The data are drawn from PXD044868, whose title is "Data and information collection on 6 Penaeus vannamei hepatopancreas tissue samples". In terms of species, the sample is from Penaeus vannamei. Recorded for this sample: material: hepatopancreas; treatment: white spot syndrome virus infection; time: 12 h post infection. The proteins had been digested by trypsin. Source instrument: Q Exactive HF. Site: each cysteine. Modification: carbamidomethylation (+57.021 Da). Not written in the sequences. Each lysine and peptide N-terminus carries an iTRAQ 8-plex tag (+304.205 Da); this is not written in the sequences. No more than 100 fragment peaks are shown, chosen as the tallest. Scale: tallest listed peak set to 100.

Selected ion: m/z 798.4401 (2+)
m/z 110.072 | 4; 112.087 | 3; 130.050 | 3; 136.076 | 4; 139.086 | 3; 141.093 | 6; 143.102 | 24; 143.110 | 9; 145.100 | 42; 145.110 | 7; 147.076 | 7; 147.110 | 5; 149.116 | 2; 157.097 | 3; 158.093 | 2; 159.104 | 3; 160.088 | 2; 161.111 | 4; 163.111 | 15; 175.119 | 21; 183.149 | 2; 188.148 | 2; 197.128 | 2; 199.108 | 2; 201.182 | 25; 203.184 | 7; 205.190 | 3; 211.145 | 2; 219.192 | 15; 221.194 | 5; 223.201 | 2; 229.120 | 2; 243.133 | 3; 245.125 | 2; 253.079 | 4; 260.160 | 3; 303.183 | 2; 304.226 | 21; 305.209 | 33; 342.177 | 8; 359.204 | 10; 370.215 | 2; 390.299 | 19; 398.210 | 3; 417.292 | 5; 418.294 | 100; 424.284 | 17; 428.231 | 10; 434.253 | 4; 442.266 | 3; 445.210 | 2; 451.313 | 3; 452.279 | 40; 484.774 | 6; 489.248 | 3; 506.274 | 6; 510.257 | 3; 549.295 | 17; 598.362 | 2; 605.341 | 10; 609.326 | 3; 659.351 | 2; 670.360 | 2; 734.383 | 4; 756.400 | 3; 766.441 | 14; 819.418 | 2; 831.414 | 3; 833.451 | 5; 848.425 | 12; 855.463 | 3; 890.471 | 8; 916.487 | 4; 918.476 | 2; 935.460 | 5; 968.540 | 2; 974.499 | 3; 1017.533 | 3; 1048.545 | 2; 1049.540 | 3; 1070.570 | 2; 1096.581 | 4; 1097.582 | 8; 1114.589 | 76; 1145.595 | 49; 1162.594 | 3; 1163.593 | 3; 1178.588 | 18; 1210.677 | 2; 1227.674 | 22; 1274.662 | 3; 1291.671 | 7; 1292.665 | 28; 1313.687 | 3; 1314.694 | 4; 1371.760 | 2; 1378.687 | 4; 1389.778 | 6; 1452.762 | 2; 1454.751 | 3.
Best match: LPTM[+15.9949]VEVFPSR - 99%
Mods: oxidation on M4
Chemical formula: C65[13C]7H118N17[15N]O20S
Monoisotopic mass: 1594.8696 Da
Precursor mass error: -2.5 ppm
Cleavages seen: 7 of 10
Neutral mass: 1594.866 Da
Order taken from the database: P2-M4, P9-S10
Peak identities: y1+ 175.119 | y3+ 359.204 | y4+ 506.274 | y5+ 605.341 | y6+ 734.383 | y7+ 833.451 | y10+ 1178.588 | b1+ 418.294 | y1-NH3+ 158.093 | y2-NH3+ 245.125 | y3-NH3+ 342.177 | y4-NH3+ 489.248 | y8-CH4SO+ 916.487 | y9-CH4SO+ 1017.533 | y10-CH4SO+ 1114.589 | a1+ 390.299 | prec-CH4SO++ 766.441 | int(PTM[+15.9949]V) 445.210 | imm(R-NH3) 112.087